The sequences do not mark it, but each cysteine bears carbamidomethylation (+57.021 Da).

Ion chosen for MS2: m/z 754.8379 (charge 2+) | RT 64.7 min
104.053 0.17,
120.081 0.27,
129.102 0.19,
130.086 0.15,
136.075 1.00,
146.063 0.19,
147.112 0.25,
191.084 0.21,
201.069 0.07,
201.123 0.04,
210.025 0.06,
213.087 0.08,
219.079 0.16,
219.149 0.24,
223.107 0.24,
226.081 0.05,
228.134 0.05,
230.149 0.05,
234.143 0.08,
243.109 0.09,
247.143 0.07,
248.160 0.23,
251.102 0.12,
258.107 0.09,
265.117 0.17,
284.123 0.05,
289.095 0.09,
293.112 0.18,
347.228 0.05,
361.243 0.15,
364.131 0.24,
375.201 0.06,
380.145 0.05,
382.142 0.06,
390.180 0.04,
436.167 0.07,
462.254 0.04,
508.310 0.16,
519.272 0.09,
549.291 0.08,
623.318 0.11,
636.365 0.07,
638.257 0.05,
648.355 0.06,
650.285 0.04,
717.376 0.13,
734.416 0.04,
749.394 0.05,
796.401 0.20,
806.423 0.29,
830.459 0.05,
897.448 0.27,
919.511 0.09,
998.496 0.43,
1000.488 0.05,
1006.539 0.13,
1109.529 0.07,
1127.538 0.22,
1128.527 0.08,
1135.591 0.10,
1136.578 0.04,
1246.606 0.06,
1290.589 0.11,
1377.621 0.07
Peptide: MSYETTCQFLTK (0.99)
PTMs: only the fixed ones
Molecular formula: C65H101N15O22S2
Mass error: -4.9 ppm
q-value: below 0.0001
Source protein: DNA-directed RNA polymerase I subunit RPA190 (RPA190, P10964)
Taxon: Saccharomyces cerevisiae
Observed mass: 1507.661 Da
Assignments:
104.053	immonium M
120.081	immonium F
129.102	y1-H2O
130.086	y1-NH3
136.075	immonium Y
147.112	y1
191.084	a2
201.069	b2-H2O
219.079	b2
223.107	internal SY-CO
230.149	y2-H2O
248.160	y2
251.102	internal SY
265.117	internal YE-CO
289.095	internal CQ
293.112	internal YE
361.243	y3
364.131	b3-H2O
380.145	internal SYE
382.142	b3
508.310	y4
636.365	y5
796.401	y6
897.448	y7
998.496	y8
1109.529	y9-H2O
1127.538	y9
1290.589	y10
1377.621	y11

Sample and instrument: Sample species: Saccharomyces cerevisiae. Experimental condition: strain: S288c (ATCC 204508); material: tryptic digest of whole cells with spiked-in protein digests; spike-in mixture: sample 1. Digestion enzyme: trypsin. The spectra come from Q Exactive, and fragmentation was by HCD.